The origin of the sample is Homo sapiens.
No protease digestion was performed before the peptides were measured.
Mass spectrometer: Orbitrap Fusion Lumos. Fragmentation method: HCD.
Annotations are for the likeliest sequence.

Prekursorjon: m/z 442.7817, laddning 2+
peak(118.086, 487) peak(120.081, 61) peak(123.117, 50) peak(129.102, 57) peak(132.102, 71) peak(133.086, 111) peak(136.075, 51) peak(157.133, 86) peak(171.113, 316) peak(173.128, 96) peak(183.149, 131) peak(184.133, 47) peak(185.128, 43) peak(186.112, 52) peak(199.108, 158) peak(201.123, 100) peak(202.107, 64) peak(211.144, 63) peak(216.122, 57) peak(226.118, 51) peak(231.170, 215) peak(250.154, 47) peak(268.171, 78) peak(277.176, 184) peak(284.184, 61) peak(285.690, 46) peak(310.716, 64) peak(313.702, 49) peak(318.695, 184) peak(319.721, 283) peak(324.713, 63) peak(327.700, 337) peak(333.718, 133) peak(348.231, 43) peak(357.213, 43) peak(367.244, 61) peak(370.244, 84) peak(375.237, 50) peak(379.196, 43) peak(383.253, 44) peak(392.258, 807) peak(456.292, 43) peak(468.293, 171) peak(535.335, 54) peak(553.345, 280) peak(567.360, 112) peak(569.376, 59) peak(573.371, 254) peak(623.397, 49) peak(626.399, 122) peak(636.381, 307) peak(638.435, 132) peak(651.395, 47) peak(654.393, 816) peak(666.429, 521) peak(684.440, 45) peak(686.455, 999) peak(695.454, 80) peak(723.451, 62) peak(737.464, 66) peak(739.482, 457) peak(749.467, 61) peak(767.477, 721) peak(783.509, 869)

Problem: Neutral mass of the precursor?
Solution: 883.549 Da, found by subtracting 1.00728 from the m/z and multiplying the difference by 2.

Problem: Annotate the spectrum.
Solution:
y1 +V: 118.086
y2 +L: 231.170
y5 +RVS: 573.371
y6 +L: 686.455
y7 +P: 783.509
y7++: 392.258
b2 +TP: 199.108
b4 +LR: 468.293
b5 +V: 567.360
b5++: 284.184
b6 +S: 654.393
b6++: 327.700
b7 +L: 767.477
y7-H2O++: 383.253
b6-H2O: 636.381
b6-H2O++: 318.695
b7-H2O: 749.467
b7-H2O++: 375.237
a2: 171.113
a6: 626.399
a7: 739.482
internal-SL-CO: 173.128
internal-PL-CO: 183.149
internal-SL: 201.123
internal-PL: 211.144
internal-PLR: 367.244
internal-LRVS: 456.292
internal-PLRVS: 553.345
internal-PLRVSL: 666.429

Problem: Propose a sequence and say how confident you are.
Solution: TPLRVSLV
Estimated confidence: high